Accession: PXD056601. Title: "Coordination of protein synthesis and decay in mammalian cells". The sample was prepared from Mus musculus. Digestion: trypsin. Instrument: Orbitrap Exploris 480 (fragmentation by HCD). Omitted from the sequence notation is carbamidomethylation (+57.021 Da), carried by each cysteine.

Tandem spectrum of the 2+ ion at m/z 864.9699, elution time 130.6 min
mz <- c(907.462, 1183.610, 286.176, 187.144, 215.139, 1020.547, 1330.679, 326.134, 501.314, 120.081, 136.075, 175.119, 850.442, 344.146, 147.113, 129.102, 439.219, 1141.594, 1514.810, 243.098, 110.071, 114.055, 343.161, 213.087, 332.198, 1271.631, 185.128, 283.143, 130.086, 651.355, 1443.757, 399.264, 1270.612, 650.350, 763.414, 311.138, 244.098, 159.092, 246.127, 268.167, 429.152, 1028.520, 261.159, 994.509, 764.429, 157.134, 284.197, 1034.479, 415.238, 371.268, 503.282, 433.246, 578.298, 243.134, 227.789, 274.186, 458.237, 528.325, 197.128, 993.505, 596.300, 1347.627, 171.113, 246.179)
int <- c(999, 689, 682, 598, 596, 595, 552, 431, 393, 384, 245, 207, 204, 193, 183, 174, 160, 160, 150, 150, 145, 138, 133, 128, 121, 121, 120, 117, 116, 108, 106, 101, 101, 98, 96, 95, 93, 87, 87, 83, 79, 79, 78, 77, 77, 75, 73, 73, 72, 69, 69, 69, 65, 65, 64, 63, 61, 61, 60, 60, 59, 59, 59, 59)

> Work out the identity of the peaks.
imm. F	120.081
imm. Y	136.075
internal IA-CO	157.134
internal LG	171.113
y1+	175.119
internal IA	185.128
a2+	187.144
b2-H2O+	197.128
b2+	215.139
internal LF	261.159
b3-H2O+	268.167
y2+	274.186
internal FY-CO	283.143
b3+	286.176
internal FY	311.138
internal ALF	332.198
internal DNI	343.161
a4+	371.268
b4+	399.264
y4+	501.314
y6+	763.414
y7+	850.442
y8+	907.462
y9+	1020.547
y10+	1183.610
y11+	1330.679
y12+	1443.757
y13+	1514.810

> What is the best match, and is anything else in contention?
TIALFYLGSFDNIVR
Assignment confidence: high, 99%

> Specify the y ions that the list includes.
y1, y2, y4, y6, y7, y8, y9, y10, y11, y12 and y13.